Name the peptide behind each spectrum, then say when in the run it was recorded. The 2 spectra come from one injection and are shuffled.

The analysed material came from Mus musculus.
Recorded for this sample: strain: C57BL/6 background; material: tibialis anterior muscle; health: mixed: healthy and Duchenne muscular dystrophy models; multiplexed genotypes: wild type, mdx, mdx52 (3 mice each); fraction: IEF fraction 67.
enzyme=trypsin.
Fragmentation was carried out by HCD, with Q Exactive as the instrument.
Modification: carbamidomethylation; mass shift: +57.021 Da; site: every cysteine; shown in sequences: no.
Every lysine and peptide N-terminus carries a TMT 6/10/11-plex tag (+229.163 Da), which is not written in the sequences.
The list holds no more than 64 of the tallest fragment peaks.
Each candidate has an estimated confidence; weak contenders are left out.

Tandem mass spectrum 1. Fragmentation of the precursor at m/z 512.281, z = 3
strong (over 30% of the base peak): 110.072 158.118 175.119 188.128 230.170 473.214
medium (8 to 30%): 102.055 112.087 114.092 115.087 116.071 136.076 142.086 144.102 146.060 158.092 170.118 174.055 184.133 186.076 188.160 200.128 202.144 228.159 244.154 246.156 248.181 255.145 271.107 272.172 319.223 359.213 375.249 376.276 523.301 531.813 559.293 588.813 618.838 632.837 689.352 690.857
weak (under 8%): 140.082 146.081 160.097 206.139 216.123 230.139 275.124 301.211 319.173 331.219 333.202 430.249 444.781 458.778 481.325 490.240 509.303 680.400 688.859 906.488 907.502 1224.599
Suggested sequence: EAEKEW[Dioxidation]PR, 90%
Labelled peaks: 230.170: intact tag, 473.214: y3-NH3, 175.119: y1, 272.172: y2, 102.055: imm(E), 158.092: y1-NH3, 255.145: y2-NH3, 588.813: y7^2, 359.213: b1, 559.293: b3, 523.301: b5^2, 112.087: imm(R-NH3), 430.249: b2, 331.219: a1, 458.778: b4^2, 490.240: y3
Eluted at 22.9 min

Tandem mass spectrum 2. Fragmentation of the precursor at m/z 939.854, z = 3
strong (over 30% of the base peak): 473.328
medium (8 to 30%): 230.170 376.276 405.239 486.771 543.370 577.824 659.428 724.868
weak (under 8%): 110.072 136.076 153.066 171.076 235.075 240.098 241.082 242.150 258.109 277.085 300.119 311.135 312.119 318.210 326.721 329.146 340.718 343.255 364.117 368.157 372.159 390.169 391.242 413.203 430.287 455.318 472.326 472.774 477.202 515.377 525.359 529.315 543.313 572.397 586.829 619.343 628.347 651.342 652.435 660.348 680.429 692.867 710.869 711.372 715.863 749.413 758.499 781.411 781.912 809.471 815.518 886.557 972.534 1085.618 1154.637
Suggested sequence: LSLHEYLSM[Oxidation]ELLQEAGVSVPK, 99%
Labelled peaks: 473.328: y2, 230.170: intact tag, 405.239: b5^2, 486.771: b6^2, 724.868: b10^2, 376.276: y1, 659.428: y4, 577.824: b8-H2O^2, 543.370: b3, 809.471: b5, 972.534: b6, 680.429: b4, 543.313: b7^2, 430.287: b2, 815.518: y6, 110.072: imm(H), 340.718: b4^2, 781.912: b11^2+i, 651.342: b9-H2O^2, 572.397: y3, 1085.618: b7, 781.411: b11^2, 586.829: b8^2, 660.348: b9^2, 364.117: int(SM[Oxidation]E), 886.557: y7, 235.075: int(SM[Oxidation]), 477.202: int(LSM[Oxidation]E), 652.435: a4, 258.109: int(QE), 240.098: int(QE-H2O), 277.085: int(M[Oxidation]E), 136.076: imm(Y), 343.255: b1, 455.318: y2-H2O, 515.377: a3, 242.150: int(LQ), 390.169: int(M[Oxidation]EL), 715.863: b10-H2O^2, 758.499: y5, 329.146: int(QEA), 1154.637: b8-H2O, 525.359: b3-H2O, 311.135: int(QEA-H2O), 372.159: int(M[Oxidation]EL-H2O)
Eluted at 56.4 min